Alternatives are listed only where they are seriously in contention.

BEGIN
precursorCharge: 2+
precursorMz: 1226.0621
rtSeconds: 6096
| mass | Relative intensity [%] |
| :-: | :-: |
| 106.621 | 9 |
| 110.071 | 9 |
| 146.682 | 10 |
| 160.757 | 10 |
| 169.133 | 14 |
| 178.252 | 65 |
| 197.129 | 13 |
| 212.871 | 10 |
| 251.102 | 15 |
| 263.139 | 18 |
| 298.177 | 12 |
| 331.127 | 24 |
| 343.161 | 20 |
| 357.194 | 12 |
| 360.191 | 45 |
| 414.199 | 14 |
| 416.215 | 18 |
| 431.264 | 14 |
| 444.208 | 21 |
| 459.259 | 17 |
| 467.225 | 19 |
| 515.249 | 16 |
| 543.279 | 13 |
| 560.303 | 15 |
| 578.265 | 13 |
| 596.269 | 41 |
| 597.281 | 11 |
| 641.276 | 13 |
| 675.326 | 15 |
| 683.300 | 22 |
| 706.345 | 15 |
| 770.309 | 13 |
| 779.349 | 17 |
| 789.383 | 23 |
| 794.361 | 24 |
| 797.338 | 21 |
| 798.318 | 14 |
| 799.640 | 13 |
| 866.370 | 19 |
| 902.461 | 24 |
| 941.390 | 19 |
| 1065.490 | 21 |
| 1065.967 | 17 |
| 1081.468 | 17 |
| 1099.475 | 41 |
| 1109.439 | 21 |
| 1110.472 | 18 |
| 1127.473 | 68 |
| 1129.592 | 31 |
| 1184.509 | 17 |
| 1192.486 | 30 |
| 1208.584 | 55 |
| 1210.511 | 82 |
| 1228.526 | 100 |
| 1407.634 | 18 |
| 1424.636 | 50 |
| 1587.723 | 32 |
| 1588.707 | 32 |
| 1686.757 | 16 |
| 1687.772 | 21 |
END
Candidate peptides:
1. ETVHESNSGWTPVYVTDNLATM	almost certain
Modifications: none | Monoisotopic mass: 2450.1060 Da | Cleavage: one end was not made by the enzyme | Residues whose order the peaks leave open: E1-H4, S8-G9, P12-V13, T16-L19, T21-M22
Explained peaks:
* 1228.53 = b11
* 1210.51 = b11-H2O
* 1127.47 = b10
* 1424.64 = b13
* 360.19 = int PVY
* 1099.48 = a10
* 596.27 = b5
* 1587.72 = b14
* 794.36 = b14++
* 331.13 = int ESN
* 683.30 = b6
* 444.21 = int TDNL
* 797.34 = b7
* 1687.77 = b15 iso1
* 1065.49 = b19++
* 343.16 = int DNL
* 941.39 = b9
* 866.37 = b8-H2O
* 467.23 = b4
* 263.14 = int VY
* 1407.63 = b13-NH3
* 459.26 = int PVYV
* 1686.76 = b15
* 251.10 = y2
* 560.30 = int PVYVT
* 169.13 = int PV-CO
* 414.20 = int DNLA
* 197.13 = int PV
* 578.27 = b5-H2O
* 298.18 = int TPV
* 110.07 = imm(H)

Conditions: Sample conditions: organism: Saccharomyces cerevisiae. Enzymatic digestion was performed using trypsin. These are HCD spectra.